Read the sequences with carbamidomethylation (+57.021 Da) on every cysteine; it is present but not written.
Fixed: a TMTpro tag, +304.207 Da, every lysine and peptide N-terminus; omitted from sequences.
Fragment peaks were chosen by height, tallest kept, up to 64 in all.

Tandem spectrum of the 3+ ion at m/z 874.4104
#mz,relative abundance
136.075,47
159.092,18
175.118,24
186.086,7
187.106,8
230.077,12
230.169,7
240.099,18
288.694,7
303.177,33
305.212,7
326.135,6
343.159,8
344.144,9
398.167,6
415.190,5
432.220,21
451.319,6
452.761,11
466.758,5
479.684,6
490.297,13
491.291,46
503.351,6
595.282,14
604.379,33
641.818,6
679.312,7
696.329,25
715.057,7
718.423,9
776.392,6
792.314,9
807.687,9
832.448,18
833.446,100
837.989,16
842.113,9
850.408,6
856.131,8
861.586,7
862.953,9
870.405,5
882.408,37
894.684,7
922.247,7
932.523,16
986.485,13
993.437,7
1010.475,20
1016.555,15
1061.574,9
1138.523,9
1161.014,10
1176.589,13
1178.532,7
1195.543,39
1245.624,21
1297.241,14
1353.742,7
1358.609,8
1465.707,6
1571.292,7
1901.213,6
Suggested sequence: WINDVEDSYGQQWTYEQR
How sure: near certain, 99%
PTMs: only the fixed ones | Theoretical neutral mass: 2620.2155 Da | Mass error: -2.3 ppm | Share of listed intensity explained: 63% | Backbone bonds with an ion: 16 of 17 | Protein match: Sodium/potassium-transporting ATPase subunit alpha-1 (ATP1A1, P05023) | Organism: Homo sapiens | Observed mass: 2620.209 Da
Peak annotations: 136.075 = imm Y | 159.092 = imm W | 175.118 = y1 | 186.086 = internal GQ | 230.077 = internal ND | 303.177 = y2 | 305.212 = cleaved tag | 326.135 = internal DVE-H2O | 343.159 = internal IND | 344.144 = internal DVE | 415.190 = y3-NH3 | 432.220 = y3 | 491.291 = b1 | 595.282 = y4 | 604.379 = b2 | 696.329 = y5 | 718.423 = b3 | 833.446 = b4 | 882.408 = y6 | 932.523 = b5 | 993.437 = y7-NH3 | 1010.475 = y7 | 1138.523 = y8 | 1176.589 = b7 | 1195.543 = y9 | 1358.609 = y10

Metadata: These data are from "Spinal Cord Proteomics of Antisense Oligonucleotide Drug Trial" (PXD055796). Sample source (organism): Homo sapiens. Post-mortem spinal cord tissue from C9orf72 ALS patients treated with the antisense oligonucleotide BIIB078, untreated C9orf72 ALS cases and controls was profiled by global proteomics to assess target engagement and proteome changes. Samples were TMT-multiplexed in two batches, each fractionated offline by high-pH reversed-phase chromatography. Sample details: run type: fraction series; material: spinal cord tissue; extract: high-pH reversed-phase peptide fraction; fraction: 58. Proteolysis: trypsin. MS2 spectra: HCD, acquired on Orbitrap Astral.